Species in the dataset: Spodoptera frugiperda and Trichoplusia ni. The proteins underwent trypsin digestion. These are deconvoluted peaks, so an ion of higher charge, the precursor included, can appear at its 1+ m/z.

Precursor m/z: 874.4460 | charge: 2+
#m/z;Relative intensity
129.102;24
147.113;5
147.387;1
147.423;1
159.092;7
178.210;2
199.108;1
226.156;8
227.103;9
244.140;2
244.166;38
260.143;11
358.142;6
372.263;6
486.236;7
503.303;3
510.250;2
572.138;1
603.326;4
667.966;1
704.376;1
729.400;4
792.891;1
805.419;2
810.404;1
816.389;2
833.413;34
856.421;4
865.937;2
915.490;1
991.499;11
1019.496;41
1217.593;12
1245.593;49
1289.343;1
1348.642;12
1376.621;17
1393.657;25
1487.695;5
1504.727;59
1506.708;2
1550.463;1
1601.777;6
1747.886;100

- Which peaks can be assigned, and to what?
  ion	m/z
y(1)	147.11
y(2)	244.17
y(3)	372.26
y(4)	503.30
y(6)	729.40
y(7)	915.49
b(5)	603.33
b(6)	704.38
b(7)	833.41
b(8)	1019.50
b(8)(2+)	510.25
b(10)	1245.59
b(11)	1376.62
b(12)	1504.73
b(13)	1601.78
y(1)-18	129.10
y(2)-18	226.16
b(7)-17	816.39
b(12)-17	1487.70
b(13)-17(2+)	792.89
a(7)	805.42
a(8)	991.50
a(10)	1217.59
a(11)	1348.64
precursor-17(2+)	865.94
precursor	1747.89
internal PE-28	199.11
internal PE	227.10
internal MK	260.14
internal PEM	358.14
internal PEMK	486.24
immonium W	159.09

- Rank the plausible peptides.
  1. RVAFETEWPEMKPK 99%

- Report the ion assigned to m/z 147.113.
  m/z 147.113 is assigned as y(1), that is, the last residue (K), charge 1+.